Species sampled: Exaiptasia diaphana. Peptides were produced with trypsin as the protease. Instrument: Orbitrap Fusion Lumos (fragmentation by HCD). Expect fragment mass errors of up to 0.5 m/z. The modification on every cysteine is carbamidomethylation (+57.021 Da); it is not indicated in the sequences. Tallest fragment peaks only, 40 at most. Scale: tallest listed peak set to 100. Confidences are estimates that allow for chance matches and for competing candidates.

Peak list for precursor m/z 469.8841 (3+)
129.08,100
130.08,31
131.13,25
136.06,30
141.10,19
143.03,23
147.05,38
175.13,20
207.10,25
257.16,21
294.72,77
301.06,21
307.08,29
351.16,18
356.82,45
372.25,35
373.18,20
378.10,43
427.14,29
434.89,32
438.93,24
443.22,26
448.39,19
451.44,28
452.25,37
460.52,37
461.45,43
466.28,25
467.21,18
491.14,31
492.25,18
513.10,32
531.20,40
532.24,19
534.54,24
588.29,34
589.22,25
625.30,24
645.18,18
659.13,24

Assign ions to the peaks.
147.05 [y1 +K], 307.08 [y2 +C], 378.10 [y3 +A], 491.14 [y4 +L], 588.29 [y5 +P], 294.72 [y5++], 645.18 [y6 +G], 625.30 [y12++], 129.08 [y1-H2O], 141.10 [b2-H2O], 301.06 [b3-H2O]

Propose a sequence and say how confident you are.
GTCKGDSGGPLACK (firm)